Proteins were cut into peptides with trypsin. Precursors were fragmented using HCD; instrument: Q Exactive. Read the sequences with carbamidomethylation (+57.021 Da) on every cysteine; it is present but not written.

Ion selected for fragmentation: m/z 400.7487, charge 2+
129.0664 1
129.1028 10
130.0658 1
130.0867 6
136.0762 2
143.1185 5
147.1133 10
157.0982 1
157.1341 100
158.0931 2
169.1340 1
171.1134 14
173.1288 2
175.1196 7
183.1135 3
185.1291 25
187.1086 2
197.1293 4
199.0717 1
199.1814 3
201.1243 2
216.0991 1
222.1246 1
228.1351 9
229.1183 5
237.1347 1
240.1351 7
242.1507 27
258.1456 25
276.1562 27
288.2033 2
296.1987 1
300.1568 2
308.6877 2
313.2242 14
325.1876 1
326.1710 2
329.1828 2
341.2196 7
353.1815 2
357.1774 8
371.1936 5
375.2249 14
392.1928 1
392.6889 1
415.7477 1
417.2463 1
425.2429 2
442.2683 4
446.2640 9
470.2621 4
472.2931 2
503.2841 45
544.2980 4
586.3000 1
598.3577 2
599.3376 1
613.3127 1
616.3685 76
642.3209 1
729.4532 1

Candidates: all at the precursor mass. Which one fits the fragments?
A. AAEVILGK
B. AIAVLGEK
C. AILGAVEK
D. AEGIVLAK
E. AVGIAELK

Option C: AILGAVEK. Matched b and y ion counts: 3 for A, 7 for B, 9 for C, 4 for D and 5 for E.

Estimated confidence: 99%
What each peak is:
147.1133  y1
276.1562  y2
375.2249  y3
446.2640  y4
503.2841  y5
616.3685  y6
308.6877  y6 2+
729.4532  y7
185.1291  b2
129.1028  y1-H2O
130.0867  y1-NH3
258.1456  y2-H2O
598.3577  y6-H2O
599.3376  y6-NH3
157.1341  a2
129.0664  internal GA
143.1185  internal LG-CO
171.1134  internal LG
201.1243  internal VE-CO
228.1351  internal GAV
229.1183  internal VE
242.1507  internal LGA
300.1568  internal AVE
341.2196  internal LGAV
357.1774  internal GAVE